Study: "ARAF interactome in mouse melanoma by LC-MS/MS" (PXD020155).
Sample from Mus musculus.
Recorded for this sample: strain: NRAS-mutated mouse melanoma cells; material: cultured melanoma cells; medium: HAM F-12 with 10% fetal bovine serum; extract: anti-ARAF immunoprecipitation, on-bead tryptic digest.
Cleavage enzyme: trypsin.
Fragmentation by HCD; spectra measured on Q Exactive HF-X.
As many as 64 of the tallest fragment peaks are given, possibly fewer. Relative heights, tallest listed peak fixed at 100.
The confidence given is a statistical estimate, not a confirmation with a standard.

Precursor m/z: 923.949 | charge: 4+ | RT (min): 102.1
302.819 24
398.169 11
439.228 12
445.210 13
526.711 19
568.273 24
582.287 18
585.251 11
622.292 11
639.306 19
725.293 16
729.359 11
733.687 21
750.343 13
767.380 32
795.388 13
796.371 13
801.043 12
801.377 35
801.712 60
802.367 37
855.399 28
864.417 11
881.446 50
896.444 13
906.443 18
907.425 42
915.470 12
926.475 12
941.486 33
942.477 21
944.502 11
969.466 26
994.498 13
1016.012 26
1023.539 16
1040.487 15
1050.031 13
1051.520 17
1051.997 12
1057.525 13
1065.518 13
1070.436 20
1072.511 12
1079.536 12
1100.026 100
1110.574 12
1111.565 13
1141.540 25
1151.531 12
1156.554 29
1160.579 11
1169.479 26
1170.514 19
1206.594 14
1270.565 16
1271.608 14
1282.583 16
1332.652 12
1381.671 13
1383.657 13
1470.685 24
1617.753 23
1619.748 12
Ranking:
- YSGSSGWPTM[+15.9949]VLVLPGNEALFSLETASDYVKDDK, 0.90
Elemental formula: C165H250N38O56S; Calculated monoisotopic mass: 3691.7604 Da; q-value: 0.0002; Protein match: E3 ubiquitin-protein ligase MYCBP2 (Mycbp2, Q7TPH6); Position in protein: 2096-2129; Species: Mus musculus; Measured neutral mass: 3691.767 Da
Peak labels: 398.169 internal PGNE; 445.210 internal PTM[+15.9949]V; 582.287 internal PGNEAL; 725.293 b7; 733.687 y20^3+; 767.380 y6; 864.417 y7-18; 969.466 y8; 1040.487 y9; 1051.520 y19^2+; 1070.436 b10; 1100.026 y20^2+; 1141.540 y10; 1156.554 y21^2+; 1169.479 b11; 1270.565 y11; 1282.583 b12; 1381.671 b13; 1383.657 y12; 1470.685 y13; 1617.753 y14